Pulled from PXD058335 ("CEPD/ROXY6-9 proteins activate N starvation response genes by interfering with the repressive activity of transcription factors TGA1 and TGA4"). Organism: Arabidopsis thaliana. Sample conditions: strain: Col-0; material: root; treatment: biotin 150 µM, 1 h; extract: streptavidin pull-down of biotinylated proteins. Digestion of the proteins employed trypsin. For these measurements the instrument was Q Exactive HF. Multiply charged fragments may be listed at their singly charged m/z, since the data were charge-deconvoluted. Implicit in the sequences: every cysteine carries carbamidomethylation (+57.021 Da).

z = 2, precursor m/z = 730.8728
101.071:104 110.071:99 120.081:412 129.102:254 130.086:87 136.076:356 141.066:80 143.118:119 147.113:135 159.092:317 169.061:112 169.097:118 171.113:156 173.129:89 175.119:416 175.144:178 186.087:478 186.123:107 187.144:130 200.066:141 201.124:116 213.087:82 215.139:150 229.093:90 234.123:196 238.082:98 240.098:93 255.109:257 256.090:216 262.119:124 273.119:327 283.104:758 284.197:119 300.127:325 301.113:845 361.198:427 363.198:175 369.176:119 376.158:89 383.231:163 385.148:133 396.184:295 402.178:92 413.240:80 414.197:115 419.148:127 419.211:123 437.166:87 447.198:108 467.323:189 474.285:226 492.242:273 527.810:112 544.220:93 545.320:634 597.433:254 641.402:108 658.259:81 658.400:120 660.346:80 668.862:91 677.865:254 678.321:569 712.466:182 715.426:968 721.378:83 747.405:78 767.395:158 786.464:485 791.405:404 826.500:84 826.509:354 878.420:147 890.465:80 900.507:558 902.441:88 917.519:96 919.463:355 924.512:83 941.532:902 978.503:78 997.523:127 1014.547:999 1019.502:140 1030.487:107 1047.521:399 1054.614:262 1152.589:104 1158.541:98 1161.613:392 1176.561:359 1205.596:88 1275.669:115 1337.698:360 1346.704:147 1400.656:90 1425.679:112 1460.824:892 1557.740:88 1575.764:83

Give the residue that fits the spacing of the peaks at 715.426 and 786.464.
They sit 71.038 apart, and that matches alanine (A) (residue mass 71.037).

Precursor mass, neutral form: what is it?
Result 1459.731 Da; calc: (m/z − 1.00728) × 2.

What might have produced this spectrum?
ANNFNNAGIALWR - 99%

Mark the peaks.
120.081 (imm. F), 159.092 (imm. W), 169.061 (b2-NH3), 175.119 (y1), 186.087 (b2), 283.104 (b3-NH3), 300.127 (b3), 361.198 (y2), 447.198 (b4), 474.285 (y3), 544.220 (b5-NH3), 545.320 (y4), 658.259 (b6-NH3), 658.400 (y5), 715.426 (y6), 786.464 (y7), 900.507 (y8), 997.523 (y9-NH3), 1014.547 (y9), 1161.613 (y10), 1275.669 (y11)

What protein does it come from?
Protein PAT1 homolog (PAT1, Q0WPK4), residues 695 to 707 (not unique: other genes encoding it, 3).

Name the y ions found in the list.
y1, y2, y3, y4, y5, y6, y7, y8, y9, y10 and y11.

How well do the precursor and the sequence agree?
-0.7 ppm, based on a calculated m/z of 730.8733.

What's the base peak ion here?
mz=1014.547; ion=y9; description=the last 9 residues (NNAGIALWR), charge 1+